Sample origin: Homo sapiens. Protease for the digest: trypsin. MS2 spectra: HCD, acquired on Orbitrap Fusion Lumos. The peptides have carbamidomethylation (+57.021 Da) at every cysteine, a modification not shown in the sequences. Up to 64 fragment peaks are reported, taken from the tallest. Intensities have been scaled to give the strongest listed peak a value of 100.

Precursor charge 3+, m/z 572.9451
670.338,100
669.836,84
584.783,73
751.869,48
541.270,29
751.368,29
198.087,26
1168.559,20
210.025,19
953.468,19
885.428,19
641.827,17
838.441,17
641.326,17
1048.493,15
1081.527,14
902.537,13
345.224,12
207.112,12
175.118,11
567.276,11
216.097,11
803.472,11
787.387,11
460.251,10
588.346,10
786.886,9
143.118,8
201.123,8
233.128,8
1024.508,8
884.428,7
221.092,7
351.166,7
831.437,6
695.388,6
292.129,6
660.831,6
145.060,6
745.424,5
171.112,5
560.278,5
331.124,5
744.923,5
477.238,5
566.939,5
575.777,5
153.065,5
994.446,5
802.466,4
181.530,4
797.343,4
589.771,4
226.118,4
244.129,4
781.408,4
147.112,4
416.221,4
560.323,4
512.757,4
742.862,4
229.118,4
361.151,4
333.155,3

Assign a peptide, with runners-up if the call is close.
GSAYGLSGADSYKDAVR (very strong, 99%)

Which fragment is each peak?
143.118 (internal-GL-CO), 145.060 (b_2), 171.112 (internal-GL), 175.118 (y_1), 198.087 (b_3-H2O), 201.123 (internal-LS), 216.097 (b_3), 221.092 (internal-YG), 244.129 (internal-KD), 292.129 (internal-AYG), 331.124 (internal-SGAD), 345.224 (y_3), 361.151 (b_4-H2O), 460.251 (y_4), 477.238 (y_8^2+), 512.757 (y_9^2+), 541.270 (y_10^2+), 566.939 (precursor-H2O^3+), 575.777 (y_11-H2O^2+), 584.783 (y_11^2+), 588.346 (y_5), 641.326 (y_12^2+), 641.827 (y_12^2+ isotope), 660.831 (y_13-H2O^2+), 669.836 (y_13^2+), 670.338 (y_13^2+ isotope), 742.862 (y_14-NH3^2+), 751.368 (y_14^2+), 751.869 (y_14^2+ isotope), 786.886 (y_15^2+), 787.387 (y_15^2+ isotope), 838.441 (y_7), 953.468 (y_8), 1024.508 (y_9), 1081.527 (y_10), 1168.559 (y_11)

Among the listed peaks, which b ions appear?
b2 and b3.

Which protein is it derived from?
RNA-binding protein 5 (RBM5, P52756), residues 788 to 804.

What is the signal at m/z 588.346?
The ion observed at m/z 588.346 is y_5. It represents the last 5 residues (KDAVR), charge 1+.

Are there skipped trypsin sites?
1, C-terminal to K13.